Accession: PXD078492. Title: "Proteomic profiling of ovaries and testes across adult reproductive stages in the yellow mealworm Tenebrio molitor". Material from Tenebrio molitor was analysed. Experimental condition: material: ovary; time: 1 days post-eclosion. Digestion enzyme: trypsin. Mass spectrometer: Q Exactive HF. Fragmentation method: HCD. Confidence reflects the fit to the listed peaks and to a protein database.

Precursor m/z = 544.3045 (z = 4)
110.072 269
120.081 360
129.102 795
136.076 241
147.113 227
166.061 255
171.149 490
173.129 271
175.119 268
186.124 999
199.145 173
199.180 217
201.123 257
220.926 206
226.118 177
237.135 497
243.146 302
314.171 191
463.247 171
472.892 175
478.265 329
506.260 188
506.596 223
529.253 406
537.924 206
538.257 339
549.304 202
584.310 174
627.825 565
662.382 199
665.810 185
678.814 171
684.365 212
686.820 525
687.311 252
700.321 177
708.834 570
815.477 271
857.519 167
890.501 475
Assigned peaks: 175.119 = y1; 463.247 = y8^2+; 584.310 = y10^2+; 627.825 = y11^2+; 684.365 = y12^2+; 237.135 = b2; 110.072 = immonium H
Best candidate: VHITDKLISLEGEH[Carbamidomethyl]SIIGR
Conf.: 25%
Close rivals: VHITDKLISLEGE[Carbamidomethyl]HSIIGR (10%)